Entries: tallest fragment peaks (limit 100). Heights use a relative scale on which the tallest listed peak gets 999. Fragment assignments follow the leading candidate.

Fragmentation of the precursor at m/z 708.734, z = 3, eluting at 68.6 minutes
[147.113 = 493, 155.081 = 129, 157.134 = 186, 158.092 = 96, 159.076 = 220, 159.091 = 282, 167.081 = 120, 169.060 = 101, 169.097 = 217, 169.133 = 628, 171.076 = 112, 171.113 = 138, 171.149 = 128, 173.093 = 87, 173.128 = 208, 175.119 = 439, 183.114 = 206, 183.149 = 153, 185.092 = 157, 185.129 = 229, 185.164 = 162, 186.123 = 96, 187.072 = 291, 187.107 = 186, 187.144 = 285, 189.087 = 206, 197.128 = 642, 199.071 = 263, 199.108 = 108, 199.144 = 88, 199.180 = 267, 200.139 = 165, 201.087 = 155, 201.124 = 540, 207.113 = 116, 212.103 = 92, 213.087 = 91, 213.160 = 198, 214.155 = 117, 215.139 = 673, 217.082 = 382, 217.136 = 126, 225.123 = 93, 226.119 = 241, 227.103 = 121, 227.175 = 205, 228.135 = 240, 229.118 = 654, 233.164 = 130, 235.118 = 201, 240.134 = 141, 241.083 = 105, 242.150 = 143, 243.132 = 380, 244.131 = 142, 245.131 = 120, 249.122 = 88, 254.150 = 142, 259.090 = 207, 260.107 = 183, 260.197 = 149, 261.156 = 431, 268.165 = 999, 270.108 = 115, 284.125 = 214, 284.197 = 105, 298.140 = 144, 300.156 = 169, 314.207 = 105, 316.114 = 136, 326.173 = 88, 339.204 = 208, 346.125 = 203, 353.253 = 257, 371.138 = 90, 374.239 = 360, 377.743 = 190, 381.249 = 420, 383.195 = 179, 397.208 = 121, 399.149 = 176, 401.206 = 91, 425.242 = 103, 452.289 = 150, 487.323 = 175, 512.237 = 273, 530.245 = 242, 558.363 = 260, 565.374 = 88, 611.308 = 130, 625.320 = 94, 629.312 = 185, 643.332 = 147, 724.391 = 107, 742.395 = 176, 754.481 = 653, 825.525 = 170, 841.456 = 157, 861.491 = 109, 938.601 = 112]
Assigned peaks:
* 147.113 = y1
* 201.124 = a2
* 229.118 = b2
* 244.131 = y2-NH3
* 261.156 = y2
* 268.165 = internal APV
* 284.197 = internal VAI
* 300.156 = b3
* 314.207 = internal TLV
* 316.114 = internal DAE
* 339.204 = internal APVA
* 346.125 = internal SEE
* 374.239 = y3
* 377.743 = y7 2+
* 381.249 = internal LAPV
* 487.323 = y4
* 512.237 = b5-H2O
* 530.245 = b5
* 558.363 = y5
* 625.320 = b6-H2O
* 643.332 = b6
* 724.391 = b7-H2O
* 742.395 = b7
* 754.481 = y7
* 825.525 = y8
* 841.456 = b8
* 938.601 = y9
Peptide call: IDAETLVVSEELAPVAILNK 99%
Formula: C95H162N22O32; Calculated monoisotopic mass: 2123.1726 Da; Explained intensity: 36%; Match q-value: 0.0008; Precursor neutral mass: 2123.180 Da

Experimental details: Digested with trypsin. Dissociation method: HCD.